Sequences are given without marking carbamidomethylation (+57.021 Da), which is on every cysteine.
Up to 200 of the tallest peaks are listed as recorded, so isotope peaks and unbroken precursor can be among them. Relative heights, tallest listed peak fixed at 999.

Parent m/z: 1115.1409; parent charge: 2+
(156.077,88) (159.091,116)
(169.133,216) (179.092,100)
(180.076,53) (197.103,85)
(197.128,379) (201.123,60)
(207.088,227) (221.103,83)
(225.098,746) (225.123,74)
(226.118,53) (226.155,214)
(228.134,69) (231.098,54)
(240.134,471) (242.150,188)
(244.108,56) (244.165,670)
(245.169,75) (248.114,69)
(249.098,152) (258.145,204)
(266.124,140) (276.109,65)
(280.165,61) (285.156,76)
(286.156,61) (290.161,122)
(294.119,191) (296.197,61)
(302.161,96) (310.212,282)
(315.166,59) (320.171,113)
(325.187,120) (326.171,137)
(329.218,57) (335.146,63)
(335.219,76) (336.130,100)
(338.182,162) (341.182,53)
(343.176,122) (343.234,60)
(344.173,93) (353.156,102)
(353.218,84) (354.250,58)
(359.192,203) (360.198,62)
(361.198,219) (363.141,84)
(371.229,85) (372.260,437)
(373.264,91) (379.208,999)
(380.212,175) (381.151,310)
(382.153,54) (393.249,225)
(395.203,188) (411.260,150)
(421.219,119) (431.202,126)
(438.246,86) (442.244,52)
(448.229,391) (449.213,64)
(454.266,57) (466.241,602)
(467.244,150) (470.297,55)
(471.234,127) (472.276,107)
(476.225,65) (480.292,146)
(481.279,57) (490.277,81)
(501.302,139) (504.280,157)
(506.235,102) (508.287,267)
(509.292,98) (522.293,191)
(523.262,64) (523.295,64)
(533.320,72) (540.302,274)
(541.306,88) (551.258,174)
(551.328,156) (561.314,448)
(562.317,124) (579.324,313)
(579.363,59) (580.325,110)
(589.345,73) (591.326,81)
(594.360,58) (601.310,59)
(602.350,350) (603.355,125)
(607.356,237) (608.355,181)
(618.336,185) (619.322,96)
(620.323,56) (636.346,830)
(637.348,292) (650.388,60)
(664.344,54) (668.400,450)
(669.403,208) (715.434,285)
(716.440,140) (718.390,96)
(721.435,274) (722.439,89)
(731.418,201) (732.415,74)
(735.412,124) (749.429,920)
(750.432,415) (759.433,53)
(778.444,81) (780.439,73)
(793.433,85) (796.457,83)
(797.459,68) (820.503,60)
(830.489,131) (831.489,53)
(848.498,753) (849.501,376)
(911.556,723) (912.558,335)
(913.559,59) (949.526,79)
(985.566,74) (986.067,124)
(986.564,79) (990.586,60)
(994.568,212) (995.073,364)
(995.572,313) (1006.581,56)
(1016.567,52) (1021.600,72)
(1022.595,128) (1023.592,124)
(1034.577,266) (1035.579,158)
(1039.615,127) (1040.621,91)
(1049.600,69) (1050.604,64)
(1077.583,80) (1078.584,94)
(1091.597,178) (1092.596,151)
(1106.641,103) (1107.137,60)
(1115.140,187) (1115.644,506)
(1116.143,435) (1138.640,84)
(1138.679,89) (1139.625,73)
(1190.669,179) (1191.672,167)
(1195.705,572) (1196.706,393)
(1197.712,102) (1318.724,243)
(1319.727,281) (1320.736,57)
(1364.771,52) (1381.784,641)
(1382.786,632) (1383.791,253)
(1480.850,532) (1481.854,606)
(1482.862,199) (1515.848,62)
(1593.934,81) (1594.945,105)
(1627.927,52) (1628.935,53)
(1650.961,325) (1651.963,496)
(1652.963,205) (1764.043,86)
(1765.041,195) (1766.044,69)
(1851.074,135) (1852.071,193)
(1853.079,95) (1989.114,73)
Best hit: unassigned
Measured neutral mass: 2228.267 Da

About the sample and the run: The enzyme used for digestion was trypsin. The measurements used Q Exactive as the mass spectrometer and HCD for fragmentation.